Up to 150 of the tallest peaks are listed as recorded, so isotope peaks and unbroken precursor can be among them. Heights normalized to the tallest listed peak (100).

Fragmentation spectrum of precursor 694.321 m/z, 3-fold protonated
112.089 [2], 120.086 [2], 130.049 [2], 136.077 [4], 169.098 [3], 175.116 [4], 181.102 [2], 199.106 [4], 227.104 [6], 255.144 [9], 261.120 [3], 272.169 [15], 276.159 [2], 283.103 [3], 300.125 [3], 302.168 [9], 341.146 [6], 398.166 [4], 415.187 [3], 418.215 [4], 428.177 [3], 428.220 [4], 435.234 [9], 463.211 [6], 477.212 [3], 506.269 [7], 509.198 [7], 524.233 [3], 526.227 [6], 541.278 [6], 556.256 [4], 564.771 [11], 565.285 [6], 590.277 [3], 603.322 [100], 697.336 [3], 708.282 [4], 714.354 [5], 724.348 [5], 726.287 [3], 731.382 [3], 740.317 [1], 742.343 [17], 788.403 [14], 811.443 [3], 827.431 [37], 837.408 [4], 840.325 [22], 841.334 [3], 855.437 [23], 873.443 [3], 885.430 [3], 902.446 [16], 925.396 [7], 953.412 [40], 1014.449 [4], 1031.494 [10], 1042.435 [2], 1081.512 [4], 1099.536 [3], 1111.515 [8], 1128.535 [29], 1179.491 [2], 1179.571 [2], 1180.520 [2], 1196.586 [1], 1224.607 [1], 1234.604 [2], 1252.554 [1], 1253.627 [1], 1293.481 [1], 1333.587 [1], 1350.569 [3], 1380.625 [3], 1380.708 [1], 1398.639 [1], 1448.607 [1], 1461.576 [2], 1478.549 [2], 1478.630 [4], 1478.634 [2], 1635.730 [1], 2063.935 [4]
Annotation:
y1	175.116
y2	272.169
y3	435.234
y4	506.269
y5	603.322
y5++	302.168
y6	731.382
y7	788.403
y8	902.446
y9	1031.494
y10	1128.535
y10++	564.771
b6	726.287
b7	840.325
b8	953.412
b8++	477.212
b10	1179.491
b12	1350.569
b13	1478.630
y2-NH3	255.144
y3-NH3	418.215
y6-NH3	714.354
y8-NH3	885.430
y9-NH3	1014.449
y10-NH3	1111.515
y10-NH3++	556.256
y11-NH3	1224.607
b5-H3PO4	541.278
b6-H2O	708.282
b7-H3PO4	742.343
b8-H3PO4	855.437
b8-H3PO4++	428.220
b10-H3PO4	1081.512
b13-H3PO4	1380.625
b13-NH3	1461.576
int(PA)	169.098
int(PE-CO)	199.106
int(PE)	227.104
int(PEN)	341.146
int(PENG)	398.166
int(PENGQ)	526.227
imm(Y)	136.077
b7 iso1	841.334
Sequences that fit:
1) S[Phospho]DSRLSNLPENGQPAYPR [60%]
2) SDS[Phospho]RLSNLPENGQPAYPR [40%]
The fragments leave the site open.
Observed mass: 2079.941 Da

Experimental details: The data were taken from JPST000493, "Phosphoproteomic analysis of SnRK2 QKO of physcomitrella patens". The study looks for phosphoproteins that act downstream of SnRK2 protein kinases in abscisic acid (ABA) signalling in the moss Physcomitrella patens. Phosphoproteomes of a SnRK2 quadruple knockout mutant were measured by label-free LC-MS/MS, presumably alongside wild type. Sample conditions: organism: Physcomitrella patens. The protein sample was treated with trypsin for digestion. Spectra were acquired on TripleTOF 5600.